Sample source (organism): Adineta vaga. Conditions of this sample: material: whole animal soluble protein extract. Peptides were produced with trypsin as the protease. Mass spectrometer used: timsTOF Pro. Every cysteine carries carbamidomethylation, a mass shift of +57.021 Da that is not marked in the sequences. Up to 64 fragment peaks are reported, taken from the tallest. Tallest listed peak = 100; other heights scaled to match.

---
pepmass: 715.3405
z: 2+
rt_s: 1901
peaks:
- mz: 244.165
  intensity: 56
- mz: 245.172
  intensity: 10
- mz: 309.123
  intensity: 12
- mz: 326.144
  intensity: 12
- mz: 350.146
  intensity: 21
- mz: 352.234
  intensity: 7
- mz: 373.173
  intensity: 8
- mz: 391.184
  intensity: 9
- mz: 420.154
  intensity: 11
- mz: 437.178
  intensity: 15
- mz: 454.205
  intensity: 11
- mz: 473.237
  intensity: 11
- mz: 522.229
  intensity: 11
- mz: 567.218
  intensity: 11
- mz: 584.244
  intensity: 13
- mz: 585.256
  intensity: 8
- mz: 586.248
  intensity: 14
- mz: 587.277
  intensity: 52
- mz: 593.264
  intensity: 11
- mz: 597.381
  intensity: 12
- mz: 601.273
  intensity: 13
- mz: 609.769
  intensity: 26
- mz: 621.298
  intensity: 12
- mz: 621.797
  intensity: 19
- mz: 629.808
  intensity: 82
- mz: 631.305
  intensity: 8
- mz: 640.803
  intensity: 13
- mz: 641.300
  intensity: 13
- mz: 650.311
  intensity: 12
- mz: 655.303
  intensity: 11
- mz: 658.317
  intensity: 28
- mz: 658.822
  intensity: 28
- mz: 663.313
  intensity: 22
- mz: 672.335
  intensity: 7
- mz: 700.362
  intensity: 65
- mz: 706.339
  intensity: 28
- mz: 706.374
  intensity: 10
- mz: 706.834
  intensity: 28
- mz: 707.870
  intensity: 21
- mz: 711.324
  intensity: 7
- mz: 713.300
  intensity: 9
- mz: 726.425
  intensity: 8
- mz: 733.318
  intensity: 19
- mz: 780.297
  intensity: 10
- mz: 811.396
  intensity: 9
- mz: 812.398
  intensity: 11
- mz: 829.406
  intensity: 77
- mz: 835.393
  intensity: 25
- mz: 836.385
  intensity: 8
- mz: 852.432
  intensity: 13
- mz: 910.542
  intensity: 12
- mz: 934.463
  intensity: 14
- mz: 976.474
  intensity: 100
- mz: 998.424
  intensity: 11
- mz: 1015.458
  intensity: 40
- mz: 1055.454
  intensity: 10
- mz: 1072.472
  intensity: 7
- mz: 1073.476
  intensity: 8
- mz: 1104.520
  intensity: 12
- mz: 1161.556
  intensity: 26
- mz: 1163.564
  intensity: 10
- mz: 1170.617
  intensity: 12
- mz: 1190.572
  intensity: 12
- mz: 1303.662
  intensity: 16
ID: NGPGQFEINNDPK (0.99)
Modifications: none; Chemical formula: C61H92N18O22; Precursor error: +2.2 ppm; Backbone bonds with an ion: 10 of 12; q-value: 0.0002; Protein: Uncharacterized protein (IZO911_LOCUS30677, A0A819JPR4); Protein positions: 48-60; Order taken from the database: N10-D11, P12-K13
Peak annotations: y2 = 244.165, b4-17 = 309.123, b4 = 326.144, b5-17 = 437.178, b5 = 454.205, y4 = 473.237, b6-17 = 584.244, y5 = 587.277, b6 = 601.273, y11-17^2 = 621.298, y11^2 = 629.808, y12^2 = 658.317, y12^2+i = 658.822, int(PGQFEI) = 672.335, y6 = 700.362, p-18^2 = 706.339, p-17^2 = 706.834, y7-18 = 811.396, y7 = 829.406, y8 = 976.474, y9 = 1104.520, y10 = 1161.556